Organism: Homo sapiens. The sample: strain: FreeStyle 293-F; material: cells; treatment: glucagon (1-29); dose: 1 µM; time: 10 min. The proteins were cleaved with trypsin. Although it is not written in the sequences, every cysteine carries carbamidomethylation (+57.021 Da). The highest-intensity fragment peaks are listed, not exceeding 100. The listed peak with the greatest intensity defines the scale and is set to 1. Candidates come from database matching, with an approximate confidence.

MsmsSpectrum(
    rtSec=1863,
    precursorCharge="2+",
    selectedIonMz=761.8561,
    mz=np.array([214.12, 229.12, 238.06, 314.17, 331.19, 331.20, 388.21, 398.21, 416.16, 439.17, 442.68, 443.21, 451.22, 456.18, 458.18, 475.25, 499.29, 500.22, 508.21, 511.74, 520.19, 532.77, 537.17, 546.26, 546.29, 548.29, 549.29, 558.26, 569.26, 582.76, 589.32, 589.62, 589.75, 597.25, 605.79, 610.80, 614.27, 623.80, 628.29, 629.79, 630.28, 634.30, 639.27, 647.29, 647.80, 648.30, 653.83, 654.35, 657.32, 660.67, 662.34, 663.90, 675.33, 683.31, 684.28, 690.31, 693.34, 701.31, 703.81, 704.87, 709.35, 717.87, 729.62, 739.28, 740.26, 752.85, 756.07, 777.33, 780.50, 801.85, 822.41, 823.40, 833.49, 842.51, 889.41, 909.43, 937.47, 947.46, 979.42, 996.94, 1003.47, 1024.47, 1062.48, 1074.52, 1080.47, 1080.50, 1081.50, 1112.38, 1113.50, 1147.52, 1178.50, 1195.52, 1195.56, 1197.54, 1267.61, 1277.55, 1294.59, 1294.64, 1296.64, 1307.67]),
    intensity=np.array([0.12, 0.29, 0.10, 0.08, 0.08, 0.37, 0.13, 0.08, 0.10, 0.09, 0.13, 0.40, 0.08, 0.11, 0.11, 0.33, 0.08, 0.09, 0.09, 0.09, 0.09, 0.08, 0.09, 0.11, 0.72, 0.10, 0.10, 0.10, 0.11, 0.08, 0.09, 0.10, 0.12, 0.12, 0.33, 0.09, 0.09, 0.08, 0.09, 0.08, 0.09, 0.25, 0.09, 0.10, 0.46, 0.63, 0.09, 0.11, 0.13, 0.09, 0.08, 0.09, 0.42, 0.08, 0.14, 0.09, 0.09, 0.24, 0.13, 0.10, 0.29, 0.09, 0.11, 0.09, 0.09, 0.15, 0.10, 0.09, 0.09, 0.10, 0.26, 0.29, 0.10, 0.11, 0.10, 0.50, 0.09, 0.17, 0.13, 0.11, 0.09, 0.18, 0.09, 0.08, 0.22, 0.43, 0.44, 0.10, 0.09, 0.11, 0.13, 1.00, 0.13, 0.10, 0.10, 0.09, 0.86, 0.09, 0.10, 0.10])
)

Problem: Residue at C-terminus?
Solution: Lysine, K.

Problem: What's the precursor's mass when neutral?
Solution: 1521.698 Da, from (m/z − 1.00728) × 2.

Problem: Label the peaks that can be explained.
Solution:
331.20 → y3 +PSK
475.25 → y5 +SG
546.29 → y6 +A
675.33 → y7 +E
822.41 → y8 +F
909.43 → y9 +S
1080.50 → y11 +GN
1195.52 → y12 +D
1294.59 → y13 +V
647.80 → y13²⁺
229.12 → b2 +VE
443.21 → b4 +VD
614.27 → b6 +GN
701.31 → b7 +S
314.17 → y3-NH3
657.32 → y7-H2O
1062.48 → y11-H2O
1178.50 → y12-NH3
589.75 → y12-NH3²⁺
703.81 → y14-NH3²⁺
597.25 → b6-NH3
684.28 → b7-NH3
752.85 → prec-H2O²⁺
648.30 → y13²⁺+i
1081.50 → y11+i

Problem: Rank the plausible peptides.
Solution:
  VEVDGNSFEASGPSK (near certain)

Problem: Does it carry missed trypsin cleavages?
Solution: None present.